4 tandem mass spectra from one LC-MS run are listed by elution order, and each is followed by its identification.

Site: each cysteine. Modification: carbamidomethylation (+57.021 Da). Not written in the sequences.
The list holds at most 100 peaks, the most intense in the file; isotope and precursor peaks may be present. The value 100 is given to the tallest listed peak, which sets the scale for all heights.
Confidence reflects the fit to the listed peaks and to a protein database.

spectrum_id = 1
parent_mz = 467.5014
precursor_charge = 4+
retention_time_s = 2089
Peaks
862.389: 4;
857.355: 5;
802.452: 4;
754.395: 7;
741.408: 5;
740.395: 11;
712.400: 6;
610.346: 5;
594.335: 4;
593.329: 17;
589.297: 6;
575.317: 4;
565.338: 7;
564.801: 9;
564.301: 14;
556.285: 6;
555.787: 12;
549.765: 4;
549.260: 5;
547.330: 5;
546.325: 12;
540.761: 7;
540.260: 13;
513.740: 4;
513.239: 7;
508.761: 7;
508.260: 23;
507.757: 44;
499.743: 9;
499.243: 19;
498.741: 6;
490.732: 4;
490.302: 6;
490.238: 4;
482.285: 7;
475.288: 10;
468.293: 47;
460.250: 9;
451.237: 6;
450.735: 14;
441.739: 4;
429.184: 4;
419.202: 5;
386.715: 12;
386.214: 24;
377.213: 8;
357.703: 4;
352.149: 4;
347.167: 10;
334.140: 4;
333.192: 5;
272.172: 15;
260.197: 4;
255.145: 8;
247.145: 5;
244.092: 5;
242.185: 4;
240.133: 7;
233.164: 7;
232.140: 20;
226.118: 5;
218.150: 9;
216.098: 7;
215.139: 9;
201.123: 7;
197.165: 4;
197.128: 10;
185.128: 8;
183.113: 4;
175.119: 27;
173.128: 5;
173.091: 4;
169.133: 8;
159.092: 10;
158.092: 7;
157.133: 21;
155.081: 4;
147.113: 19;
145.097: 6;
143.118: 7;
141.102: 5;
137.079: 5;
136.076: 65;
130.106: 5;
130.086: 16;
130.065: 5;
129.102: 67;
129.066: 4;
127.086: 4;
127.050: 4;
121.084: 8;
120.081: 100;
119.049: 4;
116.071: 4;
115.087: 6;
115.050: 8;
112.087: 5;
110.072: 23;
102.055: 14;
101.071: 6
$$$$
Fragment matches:
175.12	y_1
272.17	y_2
357.70	y_6²⁺
386.21	y_7²⁺
450.74	y_8²⁺
507.76	y_9²⁺
564.30	y_10²⁺
242.19	b_2
593.33	b_5
740.40	b_6
158.09	y_1-NH3
255.15	y_2-NH3
482.29	y_4-NH3
610.35	y_5-NH3
754.40	y_7-NH3
377.21	y_7-H2O²⁺
499.24	y_9-NH3²⁺
555.79	y_10-NH3²⁺
575.32	b_5-H2O
565.34	a_5
712.40	a_6
197.13	internal IT-H2O
215.14	internal IT
216.10	internal SQ
244.09	internal NE
334.14	internal TSY-H2O
352.15	internal TSY
101.07	imm(Q)
102.06	imm(E)
112.09	imm(R-NH3)
120.08	imm(F)
136.08	imm(Y)
121.08	imm(F)+i
137.08	imm(Y)+i
386.72	y_7²⁺+i
451.24	y_8²⁺+i
499.74	y_9-NH3²⁺+i
508.26	y_9²⁺+i
508.76	y_9²⁺+2i
556.29	y_10-NH3²⁺+i
564.80	y_10²⁺+i
594.34	b_5+i
Suggested sequence: KITSYFLNEGSQARPR
Conf.: almost certain
Bond coverage: 9 of 15
Order not fixed by the main ion series: K1-I2, T3-Y5, S11-R14

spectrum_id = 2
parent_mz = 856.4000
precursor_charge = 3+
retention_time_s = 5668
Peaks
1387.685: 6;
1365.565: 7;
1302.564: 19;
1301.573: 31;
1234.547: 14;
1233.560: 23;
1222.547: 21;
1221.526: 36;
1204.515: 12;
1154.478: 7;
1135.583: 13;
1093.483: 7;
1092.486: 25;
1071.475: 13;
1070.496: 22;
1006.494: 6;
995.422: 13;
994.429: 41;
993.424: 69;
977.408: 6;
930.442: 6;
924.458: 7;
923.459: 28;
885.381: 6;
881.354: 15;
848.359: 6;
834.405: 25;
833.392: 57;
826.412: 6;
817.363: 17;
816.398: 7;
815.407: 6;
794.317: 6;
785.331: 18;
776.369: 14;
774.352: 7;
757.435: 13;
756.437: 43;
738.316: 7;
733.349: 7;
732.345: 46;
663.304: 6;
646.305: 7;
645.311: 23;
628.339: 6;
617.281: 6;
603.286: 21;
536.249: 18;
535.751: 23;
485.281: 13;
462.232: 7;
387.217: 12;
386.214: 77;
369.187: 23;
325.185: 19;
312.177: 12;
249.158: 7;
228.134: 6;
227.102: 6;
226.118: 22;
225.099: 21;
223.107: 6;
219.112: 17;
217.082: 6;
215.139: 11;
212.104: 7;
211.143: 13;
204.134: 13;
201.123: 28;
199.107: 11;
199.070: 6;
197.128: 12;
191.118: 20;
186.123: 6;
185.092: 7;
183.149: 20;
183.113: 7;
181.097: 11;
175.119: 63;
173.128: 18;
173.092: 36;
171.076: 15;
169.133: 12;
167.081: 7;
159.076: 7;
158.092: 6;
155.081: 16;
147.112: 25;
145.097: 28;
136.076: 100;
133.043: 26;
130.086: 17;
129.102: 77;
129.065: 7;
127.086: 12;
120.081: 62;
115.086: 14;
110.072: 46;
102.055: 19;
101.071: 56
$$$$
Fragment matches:
175.12	y_1
386.21	y_3
485.28	y_4
645.31	y_5
732.35	y_6
833.39	y_7
993.42	y_8
1092.49	y_9
1221.53	y_10
173.09	b_2
923.46	b_9
462.23	b_9²⁺
1070.50	b_10
535.75	b_10²⁺
1233.56	b_11
617.28	b_11²⁺
158.09	y_1-NH3
369.19	y_3-NH3
1204.52	y_10-NH3
155.08	b_2-H2O
1006.49	b_10-CH4SO
145.10	a_2
169.13	internal VP-CO
173.13	internal IS-CO
183.11	internal IS-H2O
197.13	internal VP
199.07	internal SE-H2O
201.12	internal IS
212.10	internal PN
217.08	internal SE
102.06	imm(E)
110.07	imm(H)
133.04	imm(C(cam))
136.08	imm(Y)
387.22	y_3+i
536.25	b_10²⁺+i
733.35	y_6+i
924.46	b_9+i
994.43	y_8+i
1093.48	y_9+i
Suggested sequence: TAISELHGNM(ox)YIEVCTSCVPNR
Conf.: highly likely
Bond coverage: 13 of 21
Order not fixed by the main ion series: T1-A2, I3-N9, P20-N21

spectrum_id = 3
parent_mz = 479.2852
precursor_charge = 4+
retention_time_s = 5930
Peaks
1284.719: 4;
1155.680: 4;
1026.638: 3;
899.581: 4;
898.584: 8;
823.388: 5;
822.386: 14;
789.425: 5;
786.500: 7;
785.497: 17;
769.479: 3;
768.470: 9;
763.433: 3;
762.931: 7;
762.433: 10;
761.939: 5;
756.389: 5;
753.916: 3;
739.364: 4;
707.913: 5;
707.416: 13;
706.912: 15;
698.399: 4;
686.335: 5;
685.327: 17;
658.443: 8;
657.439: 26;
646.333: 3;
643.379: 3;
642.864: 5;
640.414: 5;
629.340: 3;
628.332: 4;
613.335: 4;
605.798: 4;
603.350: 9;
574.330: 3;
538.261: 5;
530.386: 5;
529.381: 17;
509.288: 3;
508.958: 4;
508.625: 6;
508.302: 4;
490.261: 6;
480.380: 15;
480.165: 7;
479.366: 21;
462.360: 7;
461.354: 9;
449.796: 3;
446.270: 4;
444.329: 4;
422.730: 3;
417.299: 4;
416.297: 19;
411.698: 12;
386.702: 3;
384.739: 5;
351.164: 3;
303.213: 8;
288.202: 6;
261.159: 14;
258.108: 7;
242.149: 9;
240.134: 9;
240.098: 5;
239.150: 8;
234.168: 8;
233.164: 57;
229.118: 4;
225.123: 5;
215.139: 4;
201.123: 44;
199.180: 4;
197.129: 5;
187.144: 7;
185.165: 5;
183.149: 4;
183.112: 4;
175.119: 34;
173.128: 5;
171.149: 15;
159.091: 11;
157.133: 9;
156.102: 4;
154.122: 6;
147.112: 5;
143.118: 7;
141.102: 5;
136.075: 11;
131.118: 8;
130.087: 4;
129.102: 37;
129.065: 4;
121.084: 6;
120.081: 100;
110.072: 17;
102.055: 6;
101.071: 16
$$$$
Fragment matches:
175.12	y_1
303.21	y_2
416.30	y_3
529.38	y_4
657.44	y_5
785.50	y_6
898.58	y_7
449.80	y_7²⁺
1026.64	y_8
1155.68	y_9
1284.72	y_10
642.86	y_10²⁺
706.91	y_11²⁺
261.16	b_2
640.41	y_5-NH3
768.47	y_6-NH3
384.74	y_6-NH3²⁺
698.40	y_11-NH3²⁺
761.94	y_12-H2O²⁺
762.43	y_12-NH3²⁺
233.16	a_2
240.10	internal EQ-H2O
242.15	internal IQ
258.11	internal EQ
101.07	imm(Q)
102.06	imm(E)
120.08	imm(F)
121.08	imm(F)+i
234.17	a_2+i
417.30	y_3+i
530.39	y_4+i
658.44	y_5+i
707.42	y_11²⁺+i
707.91	y_11²⁺+2i
762.93	y_12-NH3²⁺+i
763.43	y_12-NH3²⁺+2i
769.48	y_6-NH3+i
786.50	y_6+i
899.58	y_7+i
Suggested sequence: LFIQKEEQLQQILKR
Conf.: almost certain
Bond coverage: 12 of 14
Order not fixed by the main ion series: L1-F2, I3-Q4

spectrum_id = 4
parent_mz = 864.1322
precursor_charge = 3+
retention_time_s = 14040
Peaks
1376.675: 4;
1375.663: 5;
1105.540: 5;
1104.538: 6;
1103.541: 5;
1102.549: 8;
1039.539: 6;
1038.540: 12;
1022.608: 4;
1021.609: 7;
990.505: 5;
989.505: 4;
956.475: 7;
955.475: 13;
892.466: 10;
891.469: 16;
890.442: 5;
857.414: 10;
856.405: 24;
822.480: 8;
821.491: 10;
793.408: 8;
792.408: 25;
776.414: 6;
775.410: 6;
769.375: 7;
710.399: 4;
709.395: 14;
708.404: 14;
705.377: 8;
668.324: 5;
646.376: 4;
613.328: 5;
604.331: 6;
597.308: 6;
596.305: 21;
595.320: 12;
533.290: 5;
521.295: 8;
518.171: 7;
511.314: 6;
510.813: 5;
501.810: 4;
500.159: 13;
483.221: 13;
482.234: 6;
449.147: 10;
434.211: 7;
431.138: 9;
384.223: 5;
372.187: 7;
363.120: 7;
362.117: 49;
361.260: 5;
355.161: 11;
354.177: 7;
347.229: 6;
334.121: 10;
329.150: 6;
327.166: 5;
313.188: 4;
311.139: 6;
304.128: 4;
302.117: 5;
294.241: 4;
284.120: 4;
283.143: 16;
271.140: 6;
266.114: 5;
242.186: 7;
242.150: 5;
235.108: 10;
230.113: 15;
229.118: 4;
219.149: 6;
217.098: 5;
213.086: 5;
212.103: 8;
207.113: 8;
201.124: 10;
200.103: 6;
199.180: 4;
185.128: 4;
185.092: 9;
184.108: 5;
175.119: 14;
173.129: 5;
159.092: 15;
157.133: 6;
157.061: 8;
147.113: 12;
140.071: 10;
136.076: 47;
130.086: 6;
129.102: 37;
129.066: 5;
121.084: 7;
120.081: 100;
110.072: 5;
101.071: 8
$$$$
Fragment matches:
147.11	y_1
347.23	y_3
521.30	y_5
668.32	y_6
769.38	y_7
856.41	y_8
955.48	y_9
1102.55	y_10
230.11	b_2
372.19	b_4
613.33	b_6
129.10	y_1-H2O
130.09	y_1-NH3
242.19	y_2-H2O
604.33	y_6-CH4SO
705.38	y_7-CH4SO
792.41	y_8-CH4SO
1038.54	y_10-CH4SO
1375.66	y_13-CH4SO
212.10	b_2-H2O
213.09	b_2-NH3
283.14	b_3-H2O
284.12	b_3-NH3
354.18	b_4-H2O
355.16	b_4-NH3
482.23	b_5-H2O
483.22	b_5-NH3
595.32	b_6-H2O
596.31	b_6-NH3
708.40	b_7-H2O
821.49	b_8-H2O
1021.61	b_10-NH3
510.81	b_10-H2O²⁺
101.07	a_1
157.13	internal AI-CO
173.13	internal IS-CO
185.13	internal AI
200.10	internal AQ
201.12	internal IS
242.15	internal QL
271.14	internal AAQ
311.14	internal YF
313.19	internal AQL
384.22	internal AAQL
120.08	imm(F)
136.08	imm(Y)
121.08	imm(F)+i
511.31	b_10-H2O²⁺+i
597.31	b_6-NH3+i
793.41	y_8-CH4SO+i
857.41	y_8+i
956.48	y_9+i
1022.61	b_10-NH3+i
1039.54	y_10-CH4SO+i
1376.68	y_13-CH4SO+i
Suggested sequence: QTAAQLILKAISSYFVSTM(ox)SSSIK
Conf.: almost certain
Bond coverage: 11 of 23
Order not fixed by the main ion series: Q1-T2, Q5-L6, I7-Y14, S22-I23

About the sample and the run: Origin (species): Homo sapiens. Digest: trypsin. How were the ions fragmented? By HCD.